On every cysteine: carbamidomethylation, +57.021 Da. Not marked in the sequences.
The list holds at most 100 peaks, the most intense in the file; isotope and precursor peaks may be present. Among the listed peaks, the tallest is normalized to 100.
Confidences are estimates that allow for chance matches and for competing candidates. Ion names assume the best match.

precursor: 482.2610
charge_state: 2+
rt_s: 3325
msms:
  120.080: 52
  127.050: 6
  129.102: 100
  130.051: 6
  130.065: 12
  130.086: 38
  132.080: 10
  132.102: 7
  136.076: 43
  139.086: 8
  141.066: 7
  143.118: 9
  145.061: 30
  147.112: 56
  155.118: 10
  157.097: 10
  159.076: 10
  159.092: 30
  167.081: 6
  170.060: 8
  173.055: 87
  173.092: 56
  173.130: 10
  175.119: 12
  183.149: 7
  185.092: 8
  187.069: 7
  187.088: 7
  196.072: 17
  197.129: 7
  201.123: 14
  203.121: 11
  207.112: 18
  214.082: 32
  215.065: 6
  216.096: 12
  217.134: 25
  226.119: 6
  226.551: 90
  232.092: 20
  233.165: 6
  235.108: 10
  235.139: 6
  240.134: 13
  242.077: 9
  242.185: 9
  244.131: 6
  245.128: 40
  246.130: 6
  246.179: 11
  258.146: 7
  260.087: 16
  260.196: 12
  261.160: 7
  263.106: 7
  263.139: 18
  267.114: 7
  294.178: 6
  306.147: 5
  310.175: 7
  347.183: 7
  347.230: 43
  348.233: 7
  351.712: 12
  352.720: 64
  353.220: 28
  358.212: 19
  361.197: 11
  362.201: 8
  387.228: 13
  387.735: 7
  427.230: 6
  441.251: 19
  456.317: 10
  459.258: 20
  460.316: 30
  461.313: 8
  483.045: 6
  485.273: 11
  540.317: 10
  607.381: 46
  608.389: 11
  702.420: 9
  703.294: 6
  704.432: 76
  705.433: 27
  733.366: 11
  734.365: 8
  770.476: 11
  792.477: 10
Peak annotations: 147.112 (y1), 246.179 (y2), 347.230 (y3), 460.316 (y4), 607.381 (y5), 704.432 (y6), 352.720 (y6++), 173.055 (b2), 260.087 (b3), 129.102 (y1-H2O), 130.086 (y1-NH3), 387.228 (y7-H2O++), 242.077 (b3-H2O), 145.061 (a2), 232.092 (a3), 358.212 (internal-PFI), 459.258 (internal-PFIT), 120.080 (F immonium), 348.233 (y3 M+1), 353.220 (y6++ M+1), 608.389 (y5 M+1), 705.433 (y6 M+1)
Sequence: DGSPFITVK
Match probability: 0.99
Calculated monoisotopic mass: 962.5073 Da | Error: +0.2 ppm | Source protein: Beta-galactosidase (CBS1_01795, A0AAE6CD26) | Protein positions: 530-538 | Species: Fervidobacterium changbaicum | Order not shown by the fragments: D1-G2

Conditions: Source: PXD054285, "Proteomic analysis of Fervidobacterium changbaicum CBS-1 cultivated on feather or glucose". Species: Fervidobacterium changbaicum. Comparative shotgun proteomics of the thermophilic bacterium Fervidobacterium changbaicum CBS-1 grown anaerobically on chicken feather or glucose as sole carbon source. Cellular proteome and exoproteome were analysed to find enzymes involved in feather keratin degradation. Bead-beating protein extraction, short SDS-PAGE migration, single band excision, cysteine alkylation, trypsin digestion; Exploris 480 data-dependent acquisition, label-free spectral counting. Conditions of this sample: strain: CBS-1; genome: CP026721. Peptides were generated by digestion with trypsin. Instrument of acquisition: Orbitrap Exploris 480.